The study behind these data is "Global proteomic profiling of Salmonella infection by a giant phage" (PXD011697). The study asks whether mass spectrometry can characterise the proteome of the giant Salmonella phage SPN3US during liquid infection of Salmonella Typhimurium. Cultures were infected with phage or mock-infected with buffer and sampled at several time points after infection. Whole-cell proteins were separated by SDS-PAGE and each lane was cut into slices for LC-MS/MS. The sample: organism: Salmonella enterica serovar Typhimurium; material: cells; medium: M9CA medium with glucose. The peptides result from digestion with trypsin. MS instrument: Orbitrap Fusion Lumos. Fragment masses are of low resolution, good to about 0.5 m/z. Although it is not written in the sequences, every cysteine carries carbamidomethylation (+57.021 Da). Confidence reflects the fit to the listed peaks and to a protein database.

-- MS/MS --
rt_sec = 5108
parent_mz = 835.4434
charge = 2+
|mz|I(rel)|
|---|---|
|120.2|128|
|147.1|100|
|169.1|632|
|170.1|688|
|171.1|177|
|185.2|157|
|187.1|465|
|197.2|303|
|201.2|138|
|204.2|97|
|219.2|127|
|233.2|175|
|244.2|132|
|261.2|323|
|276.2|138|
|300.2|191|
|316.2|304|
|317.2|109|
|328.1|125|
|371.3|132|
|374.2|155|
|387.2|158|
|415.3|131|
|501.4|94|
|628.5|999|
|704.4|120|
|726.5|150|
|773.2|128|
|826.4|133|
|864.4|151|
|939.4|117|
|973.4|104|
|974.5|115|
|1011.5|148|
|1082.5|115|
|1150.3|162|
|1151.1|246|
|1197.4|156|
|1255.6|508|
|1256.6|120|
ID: FAPVPDDAQLDAILGK, probability 0.90
Modified residues: none | Calculated monoisotopic mass: 1668.8723 Da | Mass error: -0.0 ppm | Matched intensity: 43% | Bonds covered: 6 of 15 | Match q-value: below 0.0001 | Measured neutral mass: 1668.872 Da | Order not fixed by the main ion series: F1-A2, P5-D11, A12-L14
Peak labels:
* 147.1 = y1
* 187.1 = y2-NH3
* 201.2 = b2-H2O
* 204.2 = y2
* 219.2 = b2
* 300.2 = y3-NH3
* 316.2 = b3
* 387.2 = a4
* 415.3 = b4
* 501.4 = y5
* 628.5 = y12++
* 726.5 = y14++
* 826.4 = precursor-H2O++
* 1255.6 = y12
* 1256.6 = y12 13C